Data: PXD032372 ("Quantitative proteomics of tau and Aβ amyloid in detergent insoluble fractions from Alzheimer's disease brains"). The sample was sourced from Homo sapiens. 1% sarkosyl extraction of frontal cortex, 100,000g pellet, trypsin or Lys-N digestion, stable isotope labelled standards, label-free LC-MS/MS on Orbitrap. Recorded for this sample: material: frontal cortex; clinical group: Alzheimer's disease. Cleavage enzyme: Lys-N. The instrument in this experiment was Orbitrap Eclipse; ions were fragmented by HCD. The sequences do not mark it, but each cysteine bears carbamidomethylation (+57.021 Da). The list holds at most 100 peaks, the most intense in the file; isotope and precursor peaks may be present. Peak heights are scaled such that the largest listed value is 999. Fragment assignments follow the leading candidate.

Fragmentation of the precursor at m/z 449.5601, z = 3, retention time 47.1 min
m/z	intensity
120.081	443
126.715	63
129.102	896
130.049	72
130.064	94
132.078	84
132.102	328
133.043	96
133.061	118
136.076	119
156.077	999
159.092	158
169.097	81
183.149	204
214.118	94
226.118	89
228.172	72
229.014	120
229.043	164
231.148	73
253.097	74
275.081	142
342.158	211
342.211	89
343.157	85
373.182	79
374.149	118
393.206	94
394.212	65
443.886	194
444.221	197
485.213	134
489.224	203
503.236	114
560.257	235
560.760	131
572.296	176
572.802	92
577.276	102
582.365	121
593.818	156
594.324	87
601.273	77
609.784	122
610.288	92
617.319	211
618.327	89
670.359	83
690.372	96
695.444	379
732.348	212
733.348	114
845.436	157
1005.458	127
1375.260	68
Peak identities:
120.081	imm. F
133.043	imm. C(cam)
156.077	y1
159.092	imm. W
214.118	internal VN
228.172	b2
275.081	internal NC
342.158	y2
342.211	b3
374.149	internal VNC
443.886	precursor-NH3 3+
444.221	precursor-NH3 3+ 13C
485.213	b4-NH3
489.224	y3
503.236	y7 2+
560.257	y8 2+
560.760	y8 2+ 13C
577.276	internal DKFW
601.273	y9-NH3 2+
609.784	y9 2+
610.288	y9 2+ 13C
617.319	y4
618.327	y4 13C
732.348	y5
733.348	y5 13C
845.436	y6
1005.458	y7
Match: KVNCLDKFWH
Confidence: 0.99
Modified residues: only the fixed ones
Monoisotopic mass: 1345.6601 Da
Precursor mass error: -1.2 ppm
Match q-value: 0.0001
From protein: LIM and SH3 domain protein 1 (LASP1, Q14847)
Residues: 17-26
Species: Homo sapiens
Stretches of unproven order: none